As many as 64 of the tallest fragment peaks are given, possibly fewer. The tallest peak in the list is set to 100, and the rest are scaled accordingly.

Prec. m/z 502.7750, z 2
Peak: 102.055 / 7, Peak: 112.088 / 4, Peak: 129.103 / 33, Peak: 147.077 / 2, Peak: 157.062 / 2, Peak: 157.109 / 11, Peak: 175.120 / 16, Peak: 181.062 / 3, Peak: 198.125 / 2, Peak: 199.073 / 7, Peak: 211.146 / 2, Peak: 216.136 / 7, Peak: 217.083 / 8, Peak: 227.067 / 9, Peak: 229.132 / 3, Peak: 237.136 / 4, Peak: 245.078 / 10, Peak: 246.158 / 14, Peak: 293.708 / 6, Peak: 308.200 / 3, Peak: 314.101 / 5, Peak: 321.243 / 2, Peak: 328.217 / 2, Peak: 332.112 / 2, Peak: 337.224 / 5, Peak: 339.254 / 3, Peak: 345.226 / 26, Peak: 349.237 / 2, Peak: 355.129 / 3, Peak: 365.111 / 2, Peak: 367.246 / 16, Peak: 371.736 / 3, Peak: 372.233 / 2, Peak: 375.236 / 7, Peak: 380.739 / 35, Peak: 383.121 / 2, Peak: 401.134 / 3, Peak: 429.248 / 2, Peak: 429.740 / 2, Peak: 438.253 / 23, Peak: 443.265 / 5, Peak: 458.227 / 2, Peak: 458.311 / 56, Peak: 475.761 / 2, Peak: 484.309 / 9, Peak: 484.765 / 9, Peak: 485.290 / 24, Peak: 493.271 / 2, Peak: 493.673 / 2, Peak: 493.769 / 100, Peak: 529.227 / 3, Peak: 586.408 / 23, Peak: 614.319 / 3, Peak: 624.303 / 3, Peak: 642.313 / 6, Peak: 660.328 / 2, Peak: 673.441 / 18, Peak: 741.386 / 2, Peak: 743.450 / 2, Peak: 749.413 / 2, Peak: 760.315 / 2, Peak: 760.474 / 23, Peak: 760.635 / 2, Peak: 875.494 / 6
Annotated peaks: {"102.055": "a1", "112.088": "immonium R-17", "157.109": "y1-18", "175.120": "y1", "198.125": "internal-SK-18", "216.136": "internal-SK", "217.083": "a2", "227.067": "b2-18", "229.132": "y2-17", "245.078": "b2", "246.158": "y2", "293.708": "y5^2+", "314.101": "b3-18", "328.217": "y6-18^2+", "332.112": "b3", "337.224": "y6^2+", "345.226": "y3", "371.736": "y7-18^2+", "380.739": "y7^2+", "401.134": "b4-18", "429.248": "y8-18^2+", "429.740": "y8-17^2+", "438.253": "y8^2+", "458.311": "y4", "493.769": "precursor-18^2+", "529.227": "b5-18", "586.408": "y5", "642.313": "b6-18", "660.328": "b6", "673.441": "y6", "741.386": "b7-18", "743.450": "y7-17", "760.474": "y7", "875.494": "y8"}
Candidate peptides:
1. EDSSKLVAR (prob. 99%)
PTMs: none
Elemental formula: C41H73N13O16
Monoisotopic mass: 1003.5298 Da
Share of listed intensity explained: 74%
Cleavages seen: 8 of 8
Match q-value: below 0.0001
Organism: Acididesulfobacillus acetoxydans
Measured neutral mass: 1003.535 Da

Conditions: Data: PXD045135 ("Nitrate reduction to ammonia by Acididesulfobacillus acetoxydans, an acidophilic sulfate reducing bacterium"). Sample species: Acididesulfobacillus acetoxydans. Conditions of this sample: strain: DSM 29876; material: cells; medium: anoxic basal medium with glycerol and yeast extract; time: mid-exponential phase; treatment: sulfate as electron acceptor (20 mM sulfate). Digestion protease: trypsin. MS instrument: Orbitrap Exploris 480 | fragmentation: HCD.